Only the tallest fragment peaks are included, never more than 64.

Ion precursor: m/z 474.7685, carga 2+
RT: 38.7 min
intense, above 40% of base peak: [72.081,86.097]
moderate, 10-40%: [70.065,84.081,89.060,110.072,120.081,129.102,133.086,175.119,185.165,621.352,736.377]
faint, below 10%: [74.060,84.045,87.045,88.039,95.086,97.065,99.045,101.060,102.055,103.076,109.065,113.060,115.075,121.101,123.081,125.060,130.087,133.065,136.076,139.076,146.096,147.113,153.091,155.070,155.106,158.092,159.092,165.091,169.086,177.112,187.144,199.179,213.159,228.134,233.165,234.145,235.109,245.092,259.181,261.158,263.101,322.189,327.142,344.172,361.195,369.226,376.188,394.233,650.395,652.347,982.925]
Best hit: VIDFLWR
How sure: 80%
Observed mass: 947.522 Da
Annotated peaks:
m/z 72.081: imm. V
m/z 86.097: imm. L/I
m/z 88.039: imm. D
m/z 120.081: imm. F
m/z 158.092: y1-NH3+
m/z 159.092: imm. W
m/z 175.119: y1+
m/z 185.165: a2+
m/z 213.159: b2+
m/z 233.165: int FL-CO
m/z 235.109: int DF-CO
m/z 261.158: int FL
m/z 263.101: int DF
m/z 344.172: y2-NH3+
m/z 361.195: y2+
m/z 376.188: int IDF
m/z 621.352: y4+
m/z 736.377: y5+

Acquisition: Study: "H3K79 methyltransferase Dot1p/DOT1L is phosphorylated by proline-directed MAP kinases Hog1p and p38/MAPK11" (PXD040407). Species: Saccharomyces cerevisiae. Experimental condition: material: purified Dot1p protein (gel band). enzyme=trypsin. The peptides were measured on Q Exactive HF.